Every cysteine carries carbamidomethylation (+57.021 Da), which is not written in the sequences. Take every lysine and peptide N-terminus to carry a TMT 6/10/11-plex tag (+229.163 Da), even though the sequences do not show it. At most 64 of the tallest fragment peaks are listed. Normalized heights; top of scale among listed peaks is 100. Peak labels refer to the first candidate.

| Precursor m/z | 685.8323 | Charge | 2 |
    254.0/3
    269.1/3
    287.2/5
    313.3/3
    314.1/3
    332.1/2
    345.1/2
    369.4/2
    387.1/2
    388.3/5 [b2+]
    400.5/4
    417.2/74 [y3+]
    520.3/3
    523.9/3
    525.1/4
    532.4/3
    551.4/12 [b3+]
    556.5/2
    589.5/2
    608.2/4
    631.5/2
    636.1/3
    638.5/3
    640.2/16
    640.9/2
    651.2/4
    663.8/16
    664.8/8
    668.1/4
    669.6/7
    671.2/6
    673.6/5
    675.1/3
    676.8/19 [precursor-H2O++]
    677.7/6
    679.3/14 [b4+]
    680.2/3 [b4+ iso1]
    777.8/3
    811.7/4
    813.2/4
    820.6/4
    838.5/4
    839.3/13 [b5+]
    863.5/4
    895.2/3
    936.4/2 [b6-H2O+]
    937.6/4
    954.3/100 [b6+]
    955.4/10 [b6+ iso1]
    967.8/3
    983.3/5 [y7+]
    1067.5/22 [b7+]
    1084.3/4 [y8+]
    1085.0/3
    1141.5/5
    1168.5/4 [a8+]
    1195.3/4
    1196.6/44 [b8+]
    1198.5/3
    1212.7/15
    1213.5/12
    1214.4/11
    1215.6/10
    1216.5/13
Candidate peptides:
#1 GTYQCDLER 99%
PTMs: only the fixed ones | Monoisotopic mass: 1369.6499 Da | Mass error: +0.1 ppm | Cleavages seen: 8 of 8 | Source protein: A-kinase anchor protein 13 (Akap13, E9Q394) | Neutral mass: 1369.650 Da | Stretches of unproven order: none

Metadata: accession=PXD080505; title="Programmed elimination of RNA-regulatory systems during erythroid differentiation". Species listed for the study: Homo sapiens and Mus musculus. Sample details: material: sorted blood reticulocytes; method: TMT multiplexed, SPS-MS3 with FAIMS; fraction: BPRP fraction 06. The digest was prepared with trypsin. Fragmentation by CID. Fragments were measured at unit resolution, so match them within 0.5 m/z.